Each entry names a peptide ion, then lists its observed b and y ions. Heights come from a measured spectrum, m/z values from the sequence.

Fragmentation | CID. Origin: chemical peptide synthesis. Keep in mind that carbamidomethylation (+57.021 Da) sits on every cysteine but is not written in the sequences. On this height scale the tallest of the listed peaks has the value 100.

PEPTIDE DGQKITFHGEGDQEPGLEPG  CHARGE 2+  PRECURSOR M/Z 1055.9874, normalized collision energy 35
301.114;1 b3|302.135;1 y3|415.219;1 y4|429.209;1 b4|472.240;1 y5
542.293;3 b5|557.270;1 b10 2+|569.293;18 y6|643.294;2 b12 2+|643.341;2 b6
661.286;1 y13 2+|698.336;2 y7|707.323;1 b13 2+|734.821;1 y14 2+|771.845;2 b14 2+
785.344;1 y15 2+|790.409;4 b7|820.371;4 b15 2+|826.394;8 y8|841.886;4 y16 2+
848.882;4 b16 2+|905.424;18 b17 2+|905.934;10 y17 2+|927.468;10 b8|941.421;4 y9
969.945;100 b18 2+|969.963;100 y18 2+|984.490;3 b9|998.443;29 y10|998.474;29 y19 2+
1018.471;10 b19 2+|1113.532;7 b10|1127.485;1 y11|1170.554;3 b11|1184.507;5 y12
1285.581;16 b12|1321.566;6 y13|1413.639;5 b13|1468.634;3 y14|1542.682;38 b14
1569.682;4 y15|1639.735;1 b15|1682.766;2 y16|1696.756;2 b16|1809.840;3 b17
1810.861;2 y17|1938.883;2 b18|1938.919;2 y18